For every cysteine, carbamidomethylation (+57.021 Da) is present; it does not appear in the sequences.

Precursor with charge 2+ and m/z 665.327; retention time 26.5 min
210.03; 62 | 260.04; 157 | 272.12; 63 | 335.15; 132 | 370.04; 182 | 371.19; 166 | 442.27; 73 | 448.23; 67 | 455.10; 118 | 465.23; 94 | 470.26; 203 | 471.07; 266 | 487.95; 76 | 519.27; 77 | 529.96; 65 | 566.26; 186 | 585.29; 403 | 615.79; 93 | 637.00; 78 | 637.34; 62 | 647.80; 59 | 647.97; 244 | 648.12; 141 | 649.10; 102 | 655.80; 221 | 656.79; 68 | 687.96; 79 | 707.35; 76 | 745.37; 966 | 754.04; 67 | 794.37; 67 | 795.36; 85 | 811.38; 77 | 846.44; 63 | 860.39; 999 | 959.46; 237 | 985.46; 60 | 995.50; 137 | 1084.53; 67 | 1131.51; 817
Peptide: VVGDVDPEAICR 0.99
PTMs: only the fixed ones
Molecular formula: C55H92N16O20S
Calculated monoisotopic mass: 1328.6395 Da
Intensity explained: 65%
Cleavage: one end was not made by the enzyme
Fragment annotation:
860.39,y7+
745.37,y6+
1131.51,y10+
585.29,b6+
959.46,y8+
470.26,b5+
566.26,y10++
371.19,b4+
995.50,b10+
335.15,y2+
615.79,y11++
811.38,b8+
519.27,y4+
442.27,a5+
448.23,y3+
272.12,internal-VGD

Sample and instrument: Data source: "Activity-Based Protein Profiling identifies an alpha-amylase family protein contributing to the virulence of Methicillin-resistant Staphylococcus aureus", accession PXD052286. Sample source (organism): Staphylococcus aureus. Recorded for this sample: strain: USA300 JE2; material: cells; medium: tryptic soy agar with 100 mM MgCl2; time: 24 h growth; extract: streptavidin enrichment of probe-labelled proteins. Protein cleavage by trypsin. The instrument in this experiment was LTQ Orbitrap; ions were fragmented by CID.